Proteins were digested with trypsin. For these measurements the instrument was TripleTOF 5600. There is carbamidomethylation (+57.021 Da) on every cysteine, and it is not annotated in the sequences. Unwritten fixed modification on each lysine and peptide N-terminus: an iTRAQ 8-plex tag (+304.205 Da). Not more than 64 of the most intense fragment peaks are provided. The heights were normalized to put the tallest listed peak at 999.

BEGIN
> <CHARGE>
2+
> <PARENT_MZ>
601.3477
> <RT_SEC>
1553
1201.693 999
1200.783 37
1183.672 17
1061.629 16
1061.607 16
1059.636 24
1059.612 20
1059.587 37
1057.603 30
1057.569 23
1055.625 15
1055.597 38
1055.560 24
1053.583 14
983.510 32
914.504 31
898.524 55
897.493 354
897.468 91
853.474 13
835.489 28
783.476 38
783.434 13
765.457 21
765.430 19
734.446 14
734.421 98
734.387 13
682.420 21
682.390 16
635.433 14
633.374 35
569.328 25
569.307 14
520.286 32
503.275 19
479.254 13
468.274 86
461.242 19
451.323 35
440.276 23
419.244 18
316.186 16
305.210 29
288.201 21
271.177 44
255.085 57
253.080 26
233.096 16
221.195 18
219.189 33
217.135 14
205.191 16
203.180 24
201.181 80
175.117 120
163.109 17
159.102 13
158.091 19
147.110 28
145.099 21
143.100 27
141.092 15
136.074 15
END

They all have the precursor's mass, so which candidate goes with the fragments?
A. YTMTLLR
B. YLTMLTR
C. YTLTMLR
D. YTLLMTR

C; YTLTMLR. Matched b and y fragment ions: 7 for A, 5 for B, 10 for C and 7 for D.

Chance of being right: 99%
What each peak is: 136.074 Imm-Y; 158.091 y1-NH3; 175.117 y1; 271.177 y2-NH3; 288.201 y2; 305.210 tag ion; 419.244 y3; 440.276 a1; 468.274 b1; 503.275 y4-NH3; 520.286 y4; 569.328 b2; 633.374 y5; 682.420 b3; 734.421 y6; 765.457 b4-H2O; 914.504 b5; 1201.693 p